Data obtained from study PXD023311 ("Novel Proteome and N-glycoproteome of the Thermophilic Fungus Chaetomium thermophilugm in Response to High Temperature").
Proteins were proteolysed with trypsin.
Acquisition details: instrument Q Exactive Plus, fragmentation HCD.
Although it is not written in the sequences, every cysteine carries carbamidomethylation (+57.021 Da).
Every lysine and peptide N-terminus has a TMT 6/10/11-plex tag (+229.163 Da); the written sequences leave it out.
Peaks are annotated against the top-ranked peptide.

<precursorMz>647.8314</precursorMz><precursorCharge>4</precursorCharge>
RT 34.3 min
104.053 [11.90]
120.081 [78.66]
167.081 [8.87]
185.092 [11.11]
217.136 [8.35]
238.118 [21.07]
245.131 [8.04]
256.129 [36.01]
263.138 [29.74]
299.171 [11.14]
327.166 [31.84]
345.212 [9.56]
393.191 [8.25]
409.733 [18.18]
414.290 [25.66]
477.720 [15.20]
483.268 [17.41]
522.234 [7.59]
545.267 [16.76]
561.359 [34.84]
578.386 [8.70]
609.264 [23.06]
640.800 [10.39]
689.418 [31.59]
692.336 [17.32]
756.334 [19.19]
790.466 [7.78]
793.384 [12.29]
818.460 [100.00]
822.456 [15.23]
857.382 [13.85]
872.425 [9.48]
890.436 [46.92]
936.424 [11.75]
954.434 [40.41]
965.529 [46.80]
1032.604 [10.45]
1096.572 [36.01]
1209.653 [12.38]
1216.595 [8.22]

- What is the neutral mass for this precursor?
  2587.296 Da. Working: subtract the proton mass 1.00728 from the m/z, then multiply by 4.

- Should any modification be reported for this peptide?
  Yes. Reportable: oxidation on M20.

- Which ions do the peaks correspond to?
  104.053 (imm M) | 120.081 (imm F) | 167.081 (PS-H2O internal) | 185.092 (PS internal) | 217.136 (MI-CO internal) | 238.118 (PSA-H2O internal) | 245.131 (MI internal) | 256.129 (PSA internal) | 327.166 (PSAA internal) | 393.191 (y3) | 414.290 (b2) | 477.720 (y8^2+) | 522.234 (y4) | 545.267 (y5-CH4SO) | 561.359 (b3) | 609.264 (y5) | 640.800 (y12^2+) | 689.418 (b4) | 692.336 (y6-CH4SO) | 756.334 (y6) | 790.466 (a5) | 793.384 (y7-CH4SO) | 818.460 (b5) | 857.382 (y7) | 890.436 (y8-CH4SO) | 936.424 (y8-H2O) | 954.434 (y8) | 965.529 (b6) | 1096.572 (b7) | 1209.653 (b8) | 1216.595 (y12-CH4SO)

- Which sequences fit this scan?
  LAFQEFMIVPSAAPTFSEAM[Oxidation]R
Estimated probability: 99%

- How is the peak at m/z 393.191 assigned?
  For m/z 393.191, the assignment is y3: the last 3 residues (AMR), charge 1+.

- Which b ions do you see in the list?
  b2, b3, b4, b5, b6, b7 and b8.

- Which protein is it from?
  Enolase (CTHT_0067300, G0SGR6, Chaetomium thermophilum), residues 164 to 184.

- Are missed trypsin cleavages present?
  Zero.